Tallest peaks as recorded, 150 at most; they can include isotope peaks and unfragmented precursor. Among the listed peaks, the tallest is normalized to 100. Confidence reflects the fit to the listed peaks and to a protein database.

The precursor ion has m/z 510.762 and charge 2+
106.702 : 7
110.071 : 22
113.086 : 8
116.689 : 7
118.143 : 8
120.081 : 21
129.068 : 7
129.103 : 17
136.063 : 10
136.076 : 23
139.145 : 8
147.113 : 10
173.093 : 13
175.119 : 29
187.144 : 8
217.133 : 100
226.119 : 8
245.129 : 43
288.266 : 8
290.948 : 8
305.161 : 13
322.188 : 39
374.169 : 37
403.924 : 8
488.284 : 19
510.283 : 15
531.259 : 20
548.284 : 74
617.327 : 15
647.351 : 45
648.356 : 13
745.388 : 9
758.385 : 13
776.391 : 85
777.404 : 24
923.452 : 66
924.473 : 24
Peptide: PFEVPEFR
Reliability: very strong
Other candidates: -
PTMs: none
Formula: C49H69N11O13
Calculated monoisotopic mass: 1019.5076 Da
Share of listed intensity explained: 67%
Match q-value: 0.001
Neutral mass: 1019.509 Da
Residues whose order the peaks leave open: P5-E6
Fragment ions: 217.133 is a2 | 776.391 is y6 | 548.284 is y4 | 923.452 is y7 | 647.351 is y5 | 245.129 is b2 | 322.188 is y2 | 374.169 is b3 | 175.119 is y1 | 120.081 is immonium F | 531.259 is y4-NH3 | 305.161 is y2-NH3 | 758.385 is y6-H2O | 648.356 is y5 isotope

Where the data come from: Recorded for this sample: organism: Plasmodium falciparum. Digestion of the proteins employed trypsin. Fragmentation by HCD.